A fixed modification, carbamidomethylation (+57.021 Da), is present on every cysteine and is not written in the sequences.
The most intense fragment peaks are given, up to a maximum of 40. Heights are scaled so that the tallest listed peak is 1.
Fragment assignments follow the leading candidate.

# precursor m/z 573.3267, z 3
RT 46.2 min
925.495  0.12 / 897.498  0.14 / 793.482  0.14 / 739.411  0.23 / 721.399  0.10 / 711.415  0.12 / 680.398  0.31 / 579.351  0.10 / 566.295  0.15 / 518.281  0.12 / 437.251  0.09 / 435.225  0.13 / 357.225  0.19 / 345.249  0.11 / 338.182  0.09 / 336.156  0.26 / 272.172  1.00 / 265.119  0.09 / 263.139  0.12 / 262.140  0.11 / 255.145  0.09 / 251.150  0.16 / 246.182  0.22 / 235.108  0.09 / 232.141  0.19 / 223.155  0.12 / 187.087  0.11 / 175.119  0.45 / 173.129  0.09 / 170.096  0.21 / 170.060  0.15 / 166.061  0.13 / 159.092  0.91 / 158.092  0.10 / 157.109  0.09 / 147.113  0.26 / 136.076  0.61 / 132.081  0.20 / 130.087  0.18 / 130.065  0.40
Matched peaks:
mz,ion
130.087,y1-NH3
136.076,imm. Y
147.113,y1
159.092,imm. W
173.129,y3^2+
235.108,int AY
246.182,y2
263.139,int YV
336.156,int TAY
345.249,y3
357.225,b3
435.225,int TAYV
437.251,b4-NH3
579.351,y5
680.398,y6
711.415,a7
721.399,b7-H2O
739.411,b7
793.482,y7
897.498,a8
925.495,b8
Match: LSRPPSTWLTAYVVK (0.99)
Chemical formula: C81H128N20O21
Theoretical neutral mass: 1716.9563 Da
Backbone bonds with an ion: 8 of 14
Protein's organism: Equus caballus
Cleavage: one end was not made by the enzyme
Stretches of unproven order: L1-R3, P4-T7, A11-Y12

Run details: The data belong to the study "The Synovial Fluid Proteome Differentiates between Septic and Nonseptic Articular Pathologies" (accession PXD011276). Sample from Equus caballus. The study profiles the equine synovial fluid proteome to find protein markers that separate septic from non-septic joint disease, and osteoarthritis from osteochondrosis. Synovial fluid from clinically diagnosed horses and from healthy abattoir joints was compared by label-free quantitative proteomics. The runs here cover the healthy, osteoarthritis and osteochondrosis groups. Experimental condition: material: synovial fluid; health: healthy; collection: post mortem, abattoir; extract: ProteoMiner low-abundance protein enrichment, on-bead tryptic digest. Cleaved with trypsin. The mass spectrometer used for acquisition was Q Exactive.